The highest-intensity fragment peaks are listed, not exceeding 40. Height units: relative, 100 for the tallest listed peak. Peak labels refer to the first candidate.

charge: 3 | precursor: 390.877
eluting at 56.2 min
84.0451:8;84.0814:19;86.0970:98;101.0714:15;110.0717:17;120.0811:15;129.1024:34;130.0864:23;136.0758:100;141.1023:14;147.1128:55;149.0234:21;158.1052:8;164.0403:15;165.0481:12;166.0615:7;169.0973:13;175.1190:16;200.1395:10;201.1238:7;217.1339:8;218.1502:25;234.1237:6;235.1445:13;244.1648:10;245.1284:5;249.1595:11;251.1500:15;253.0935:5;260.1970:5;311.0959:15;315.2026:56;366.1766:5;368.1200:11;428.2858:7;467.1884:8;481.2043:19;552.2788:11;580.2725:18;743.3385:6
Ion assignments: 147.1128 (y1 +K), 218.1502 (y2 +A), 315.2026 (y3 +P), 158.1052 (y3²⁺), 428.2858 (y4 +I), 251.1500 (b2 +IH), 366.1766 (b3 +D), 481.2043 (b4 +D), 580.2725 (b5 +V), 743.3385 (b6 +Y), 129.1024 (y1-H2O), 130.0864 (y1-NH3), 200.1395 (y2-H2O), 201.1238 (y2-NH3), 552.2788 (a5), 141.1023 (int(PA-CO)), 169.0973 (int(PA)), 253.0935 (int(HD)), 368.1200 (int(HDD)), 467.1884 (int(HDDV)), 84.0814 (immonium K-NH3), 86.0970 (immonium L/I), 110.0717 (immonium H), 136.0758 (immonium Y)
Best candidate: IHDDVYIPAK 0.99
PTMs: none; Elemental formula: C54H83N13O16; Share of listed intensity explained: 76%; Cleavages seen: 8 of 9; Protein match: glutathione transferase (gst-35, Q8T7Z3); Organism: Caenorhabditis elegans; Observed mass: 1169.609 Da; Stretches of unproven order: I1-H2

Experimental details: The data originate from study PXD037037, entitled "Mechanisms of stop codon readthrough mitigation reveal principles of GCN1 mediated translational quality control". Species in the dataset: Caenorhabditis elegans and Homo sapiens. The protease here was trypsin. Instrument: Q Exactive HF, HCD.